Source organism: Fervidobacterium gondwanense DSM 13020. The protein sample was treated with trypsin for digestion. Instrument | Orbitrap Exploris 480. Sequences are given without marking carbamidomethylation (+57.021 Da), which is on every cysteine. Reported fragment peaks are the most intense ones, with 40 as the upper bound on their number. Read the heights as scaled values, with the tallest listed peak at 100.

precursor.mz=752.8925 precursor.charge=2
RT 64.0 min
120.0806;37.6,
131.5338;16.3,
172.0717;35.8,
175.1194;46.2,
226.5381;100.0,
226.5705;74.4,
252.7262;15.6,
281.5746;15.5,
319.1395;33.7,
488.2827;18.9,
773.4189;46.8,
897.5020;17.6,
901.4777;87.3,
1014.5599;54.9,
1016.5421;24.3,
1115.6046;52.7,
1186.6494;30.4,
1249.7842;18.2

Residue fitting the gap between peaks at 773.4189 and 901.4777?
Subtraction gives 128.0588, which matches the residue mass of glutamine (Q) (128.0586).

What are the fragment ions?
120.0806 -> imm F; 172.0717 -> b2; 175.1194 -> y1; 319.1395 -> b3; 488.2827 -> y4; 773.4189 -> y7; 901.4777 -> y8; 1014.5599 -> y9; 1115.6046 -> y10; 1186.6494 -> y11

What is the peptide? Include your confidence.
GNFATIQGDIVVDR
Posterior probability: 0.99
Lower-ranked matches: -

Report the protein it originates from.
Probable 2,3-bisphosphoglycerate-independent phosphoglycerate mutase (apgM, A0A1M7T5P0), residues 111 to 124.

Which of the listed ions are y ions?
y1, y4, y7, y8, y9, y10 and y11.

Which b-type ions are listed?
b2 and b3.